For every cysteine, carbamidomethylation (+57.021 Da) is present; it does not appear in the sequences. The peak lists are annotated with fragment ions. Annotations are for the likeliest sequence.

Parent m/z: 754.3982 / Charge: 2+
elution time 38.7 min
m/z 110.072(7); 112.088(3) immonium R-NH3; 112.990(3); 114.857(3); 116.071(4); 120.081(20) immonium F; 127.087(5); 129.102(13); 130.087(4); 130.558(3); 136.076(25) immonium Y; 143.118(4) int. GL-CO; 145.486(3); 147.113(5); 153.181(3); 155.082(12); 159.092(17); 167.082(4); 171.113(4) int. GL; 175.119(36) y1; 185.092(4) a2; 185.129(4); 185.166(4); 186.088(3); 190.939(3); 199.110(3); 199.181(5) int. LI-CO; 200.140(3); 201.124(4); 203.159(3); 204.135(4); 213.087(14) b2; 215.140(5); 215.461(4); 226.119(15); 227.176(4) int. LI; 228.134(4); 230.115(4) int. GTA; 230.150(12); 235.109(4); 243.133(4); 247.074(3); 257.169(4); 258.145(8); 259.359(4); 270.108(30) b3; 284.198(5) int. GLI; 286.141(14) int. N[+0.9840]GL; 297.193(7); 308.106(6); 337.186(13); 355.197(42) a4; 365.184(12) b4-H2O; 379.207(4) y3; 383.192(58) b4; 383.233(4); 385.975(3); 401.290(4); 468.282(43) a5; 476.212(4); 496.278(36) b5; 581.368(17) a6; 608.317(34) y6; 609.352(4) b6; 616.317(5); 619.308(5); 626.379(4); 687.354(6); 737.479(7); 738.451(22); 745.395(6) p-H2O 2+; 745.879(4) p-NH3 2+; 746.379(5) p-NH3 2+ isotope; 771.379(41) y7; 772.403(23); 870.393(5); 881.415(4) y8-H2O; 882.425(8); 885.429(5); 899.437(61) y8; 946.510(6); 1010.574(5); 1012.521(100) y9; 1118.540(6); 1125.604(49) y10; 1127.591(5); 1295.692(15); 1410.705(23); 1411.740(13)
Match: PN[+0.9840]GLILQYGTAGFR (very high, 99%)
Modified residues: deamidation on N2; Molecular formula: C69H106N18O20; Theoretical neutral mass: 1506.7831 Da; Mass error: -0.8 ppm; Matched intensity: 64%; Source protein: Phosphoacetylglucosamine mutase (PGM3, O95394)

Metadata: Sample source (organism): Homo sapiens. Sample details: run type: fraction series; strain: MHCC97H; material: cells; health: hepatocellular carcinoma; method: Q Exactive, data-dependent LC-MS/MS; fraction: fraction 12. Fragmentation | HCD.